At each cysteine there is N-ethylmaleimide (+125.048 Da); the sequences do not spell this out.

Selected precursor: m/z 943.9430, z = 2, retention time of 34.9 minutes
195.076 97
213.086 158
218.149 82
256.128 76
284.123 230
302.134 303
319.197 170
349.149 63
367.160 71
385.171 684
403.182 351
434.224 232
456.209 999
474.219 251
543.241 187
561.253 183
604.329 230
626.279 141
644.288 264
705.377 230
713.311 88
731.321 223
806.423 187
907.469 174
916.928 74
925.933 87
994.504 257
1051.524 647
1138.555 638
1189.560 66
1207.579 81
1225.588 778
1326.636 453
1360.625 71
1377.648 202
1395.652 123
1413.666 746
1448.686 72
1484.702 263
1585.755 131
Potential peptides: {"(ac)-STATASTSSGSTTTGLDTAK": 0.99}
Mods: acetylation on the N-terminus
Molecular formula: C74H127N21O36
Theoretical neutral mass: 1885.8753 Da
Mass error: -2.0 ppm
Matched intensity: 89%
Backbone bonds with an ion: 15 of 19
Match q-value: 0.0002
Neutral mass: 1885.871 Da
Order not shown by the fragments: S1-A3, G15-L16, A19-K20
Explained peaks:
213.086  b2-H2O
218.149  y2
284.123  b3-H2O
302.134  b3
319.197  y3
385.171  b4-H2O
403.182  b4
434.224  y4
456.209  b5-H2O
474.219  b5
543.241  b6-H2O
561.253  b6
604.329  y6
644.288  b7-H2O
705.377  y7
731.321  b8-H2O
806.423  y8
907.469  y9
994.504  y10
1051.524  y11
1138.555  y12
1207.579  y13-H2O
1225.588  y13
1326.636  y14
1395.652  y15-H2O
1413.666  y15
1484.702  y16
1585.755  y17

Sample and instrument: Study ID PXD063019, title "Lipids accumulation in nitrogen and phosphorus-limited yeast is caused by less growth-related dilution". Species listed for the study: Yarrowia lipolytica and Rhodotorula toruloides. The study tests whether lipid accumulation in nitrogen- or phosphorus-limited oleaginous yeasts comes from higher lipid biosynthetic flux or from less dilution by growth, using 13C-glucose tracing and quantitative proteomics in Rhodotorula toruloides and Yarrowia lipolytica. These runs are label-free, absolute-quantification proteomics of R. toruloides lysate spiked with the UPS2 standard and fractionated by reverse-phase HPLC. Recorded for this sample: strain: IFO0880; material: cells; method: label-free data-dependent acquisition, Orbitrap Fusion Lumos. The proteins were cleaved with trypsin. Fragmentation used: HCD.